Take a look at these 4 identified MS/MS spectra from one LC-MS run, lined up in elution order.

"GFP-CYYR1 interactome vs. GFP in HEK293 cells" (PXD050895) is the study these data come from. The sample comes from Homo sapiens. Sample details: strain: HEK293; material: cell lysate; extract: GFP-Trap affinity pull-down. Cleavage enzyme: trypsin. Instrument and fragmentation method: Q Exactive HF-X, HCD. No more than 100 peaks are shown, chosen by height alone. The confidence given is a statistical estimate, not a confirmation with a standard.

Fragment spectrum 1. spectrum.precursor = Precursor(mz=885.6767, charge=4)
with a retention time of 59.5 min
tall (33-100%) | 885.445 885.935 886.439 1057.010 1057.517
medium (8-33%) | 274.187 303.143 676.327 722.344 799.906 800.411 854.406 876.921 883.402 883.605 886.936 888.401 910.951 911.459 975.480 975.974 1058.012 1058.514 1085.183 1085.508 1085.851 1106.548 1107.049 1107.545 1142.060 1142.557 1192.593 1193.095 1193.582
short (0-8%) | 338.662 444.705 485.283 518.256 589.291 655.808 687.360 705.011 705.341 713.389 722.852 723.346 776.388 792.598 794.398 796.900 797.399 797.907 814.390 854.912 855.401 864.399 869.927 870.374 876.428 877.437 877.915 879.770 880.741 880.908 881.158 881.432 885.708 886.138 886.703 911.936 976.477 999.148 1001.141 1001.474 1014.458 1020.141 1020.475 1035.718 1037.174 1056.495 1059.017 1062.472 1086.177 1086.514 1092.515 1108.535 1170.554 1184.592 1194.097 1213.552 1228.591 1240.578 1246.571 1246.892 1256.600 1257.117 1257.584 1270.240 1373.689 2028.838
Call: SAKPVGPEDM(ox)GATAVYELDTEKERDAQAIFER
Probability correct: 90%
Matched intensity: 38% | Bond coverage: 12 of 31 | From protein: E3 ubiquitin-protein ligase RNF113A (RNF113A, O15541)
Matched peaks:
655.81,b(14)-H2O^2
705.01,y(17)^3
705.34,b(15)-H2O^2
796.90,y(13)^2
797.40,y(13)^2 13C
797.91,y(13)^2 13C2
854.41,y(14)^2
854.91,y(14)^2 13C
864.40,b(24)^3
881.16,precursor-H2O^4
881.43,b(9)
910.95,y(15)^2
911.46,y(15)^2 13C
975.48,y(16)^2
975.97,y(16)^2 13C
976.48,y(16)^2 13C2
1057.01,y(17)^2
1057.52,y(17)^2 13C
1058.01,y(17)^2 13C2
1058.51,y(17)^2 13C3
1085.18,y(29)^3
1085.51,y(29)^3 13C
1085.85,y(29)^3 13C2
1086.18,y(29)^3 13C3
1106.55,y(18)^2
1107.05,y(18)^2 13C
1107.55,y(18)^2 13C2
1142.06,y(19)^2
1142.56,y(19)^2 13C
1192.59,y(20)^2
1193.10,y(20)^2 13C
1193.58,b(13)-CH4SO
1256.60,y(22)^2
1257.58,b(13)

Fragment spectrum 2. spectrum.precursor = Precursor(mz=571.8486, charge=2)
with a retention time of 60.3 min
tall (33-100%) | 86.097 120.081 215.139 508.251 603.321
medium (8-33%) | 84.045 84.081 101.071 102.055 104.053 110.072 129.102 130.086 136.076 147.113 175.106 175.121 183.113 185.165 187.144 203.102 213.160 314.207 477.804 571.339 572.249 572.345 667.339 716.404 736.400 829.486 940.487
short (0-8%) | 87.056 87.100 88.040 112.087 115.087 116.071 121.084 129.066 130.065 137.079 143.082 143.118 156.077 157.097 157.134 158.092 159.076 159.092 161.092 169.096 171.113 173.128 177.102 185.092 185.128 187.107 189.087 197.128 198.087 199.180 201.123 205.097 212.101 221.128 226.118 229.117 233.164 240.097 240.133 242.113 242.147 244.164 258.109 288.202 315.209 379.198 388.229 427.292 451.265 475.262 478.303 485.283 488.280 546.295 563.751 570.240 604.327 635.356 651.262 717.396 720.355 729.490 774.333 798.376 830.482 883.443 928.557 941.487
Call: TLVLIGASGVGR
Probability correct: 99%
Matched intensity: 35% | Bond coverage: 8 of 11 | From protein: 55 kDa erythrocyte membrane protein (MPP1, Q00013)
Matched peaks:
86.10,imm L/I
87.10,imm L/I 13C
112.09,imm R-NH3
158.09,y(1)-NH3
175.12,y(1)
187.14,a(2)
197.13,b(2)-H2O
215.14,b(2)
314.21,b(3)
315.21,b(3) 13C
388.23,y(4)
427.29,b(4)
475.26,y(5)
546.30,y(6)
603.32,y(7)
604.33,y(7) 13C
716.40,y(8)
829.49,y(9)
830.48,y(9) 13C
928.56,y(10)

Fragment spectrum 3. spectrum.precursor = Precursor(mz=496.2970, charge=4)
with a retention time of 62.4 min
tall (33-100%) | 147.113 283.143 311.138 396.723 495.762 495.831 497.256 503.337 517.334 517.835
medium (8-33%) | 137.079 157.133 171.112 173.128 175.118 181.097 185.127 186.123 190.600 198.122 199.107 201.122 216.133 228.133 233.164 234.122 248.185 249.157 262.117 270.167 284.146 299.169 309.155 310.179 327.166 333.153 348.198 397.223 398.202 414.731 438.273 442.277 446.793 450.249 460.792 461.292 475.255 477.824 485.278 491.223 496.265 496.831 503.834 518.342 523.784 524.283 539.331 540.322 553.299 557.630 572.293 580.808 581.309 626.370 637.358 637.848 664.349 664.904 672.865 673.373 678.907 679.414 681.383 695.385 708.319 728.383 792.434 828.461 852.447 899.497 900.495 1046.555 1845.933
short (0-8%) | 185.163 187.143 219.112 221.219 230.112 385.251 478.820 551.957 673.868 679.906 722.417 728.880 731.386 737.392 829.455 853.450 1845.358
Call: RGGGLRLPLLPPESPGPLR
Probability correct: 90%
Matched intensity: 22% | Bond coverage: 8 of 18 | From protein: Protein scribble homolog (SCRIB, Q14160)
Matched peaks:
175.12,y(1)
228.13,internal-GGL
270.17,y(5)^2
385.25,y(3)
442.28,y(4)
460.79,b(9)^2
461.29,b(9)^2 13C
475.26,y(9)^2
517.33,b(10)^2
517.84,b(10)^2 13C
539.33,y(5)
626.37,y(6)
678.91,b(13)^2
679.41,b(13)^2 13C
722.42,b(14)^2
737.39,y(7)-H2O
852.45,y(8)
853.45,y(8) 13C

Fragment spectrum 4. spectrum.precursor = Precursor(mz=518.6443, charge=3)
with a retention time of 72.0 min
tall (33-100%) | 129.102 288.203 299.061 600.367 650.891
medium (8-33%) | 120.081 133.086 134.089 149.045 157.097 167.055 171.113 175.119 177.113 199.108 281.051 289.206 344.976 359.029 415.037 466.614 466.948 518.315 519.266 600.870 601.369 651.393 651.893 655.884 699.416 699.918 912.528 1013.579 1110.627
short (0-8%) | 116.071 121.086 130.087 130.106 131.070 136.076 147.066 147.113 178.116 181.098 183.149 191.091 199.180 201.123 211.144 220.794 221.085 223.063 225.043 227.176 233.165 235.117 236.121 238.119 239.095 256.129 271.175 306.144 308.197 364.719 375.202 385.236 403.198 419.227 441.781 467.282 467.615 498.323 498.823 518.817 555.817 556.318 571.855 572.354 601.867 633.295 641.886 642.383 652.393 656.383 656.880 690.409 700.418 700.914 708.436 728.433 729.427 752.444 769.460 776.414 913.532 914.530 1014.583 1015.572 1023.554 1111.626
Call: GVPTGFILPIRDIR
Probability correct: 99%
Matched intensity: 55% | Bond coverage: 9 of 13 | From protein: C-1-tetrahydrofolate synthase, cytoplasmic (MTHFD1, P11586)
Matched peaks:
120.08,imm F
121.09,imm F 13C
129.10,a(2)
130.11,a(2) 13C
157.10,b(2)
171.11,internal-PT-CO
175.12,y(1)
181.10,internal-PT-H2O
183.15,internal-LP-CO
199.11,internal-PT
199.18,internal-IL-CO
211.14,internal-LP
227.18,internal-IL
238.12,internal-PTG-H2O
256.13,internal-PTG
271.18,y(2)-NH3
288.20,y(2)
289.21,y(2) 13C
306.14,internal-TGF
385.24,y(6)^2
403.20,internal-PTGF
419.23,internal-TGFI
441.78,y(7)^2
466.61,y(12)^3
466.95,y(12)^3 13C
467.28,y(12)^3 13C2
467.62,y(12)^3 13C3
498.32,y(8)^2
498.82,y(8)^2 13C
571.86,y(9)^2
572.35,y(9)^2 13C
600.37,y(10)^2
600.87,y(10)^2 13C
601.37,y(10)^2 13C2
601.87,y(10)^2 13C3
641.89,y(11)-H2O^2
642.38,y(11)-H2O^2 13C
650.89,y(11)^2
651.39,y(11)^2 13C
651.89,y(11)^2 13C2
652.39,y(11)^2 13C3
690.41,b(13)^2
699.42,y(12)^2
699.92,y(12)^2 13C
700.42,y(12)^2 13C2
700.91,y(12)^2 13C3
752.44,y(6)-NH3
769.46,y(6)